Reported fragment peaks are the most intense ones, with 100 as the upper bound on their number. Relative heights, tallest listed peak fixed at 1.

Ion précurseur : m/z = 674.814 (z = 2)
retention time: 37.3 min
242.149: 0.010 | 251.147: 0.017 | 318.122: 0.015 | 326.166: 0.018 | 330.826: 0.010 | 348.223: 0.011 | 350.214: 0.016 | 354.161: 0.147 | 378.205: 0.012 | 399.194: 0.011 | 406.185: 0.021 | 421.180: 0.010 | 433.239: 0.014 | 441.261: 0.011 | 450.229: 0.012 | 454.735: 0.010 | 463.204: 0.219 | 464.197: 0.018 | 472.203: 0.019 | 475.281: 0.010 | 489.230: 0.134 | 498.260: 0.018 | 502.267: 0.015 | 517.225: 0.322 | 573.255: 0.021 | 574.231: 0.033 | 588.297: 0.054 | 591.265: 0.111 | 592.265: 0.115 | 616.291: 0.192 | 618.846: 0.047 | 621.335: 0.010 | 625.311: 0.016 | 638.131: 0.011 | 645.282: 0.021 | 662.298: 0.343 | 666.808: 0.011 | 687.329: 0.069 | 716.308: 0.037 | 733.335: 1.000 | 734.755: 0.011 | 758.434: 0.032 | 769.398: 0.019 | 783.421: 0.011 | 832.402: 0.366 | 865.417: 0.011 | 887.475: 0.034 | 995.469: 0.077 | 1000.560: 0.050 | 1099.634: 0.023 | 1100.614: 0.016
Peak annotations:
- 406.185: y3
- 463.204: y4
- 591.265: y5
- 662.298: y6
- 733.335: y7
- 832.402: y8
- 995.469: y9
- 354.161: b3
- 517.225: b4
- 616.291: b5
- 687.329: b6
- 318.122: y2-NH3
- 574.231: y5-NH3
- 716.308: y7-NH3
- 326.166: a3
- 489.230: a4
- 588.297: a5
- 242.149: internal-VAA
Candidate sequences: {"(-17.03)-QELYVAAQGAC(+57.02)R": "99%"}
PTMs: cyclisation to pyroglutamate on the N-terminus and carbamidomethylation on C11
Calculated monoisotopic mass: 1347.6241 Da
Backbone bonds with an ion: 7 of 11
Source protein: Agrin (Agrn, A2ASQ1)
Neutral mass: 1347.613 Da
Stretches of unproven order: Q1-L3, A10-R12
Probable co-eluting peptide: IHVLEAQDLIAK [z=2] - b2 251.147, b3 350.214, y7 758.434, y8 887.475, y9 1000.560, y10 1099.634

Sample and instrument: The sample derives from Mus musculus. The sample: strain: C57BL/6; material: lung; extract: extracellular matrix. Proteolysis: trypsin. Instrument used: Q Exactive HF.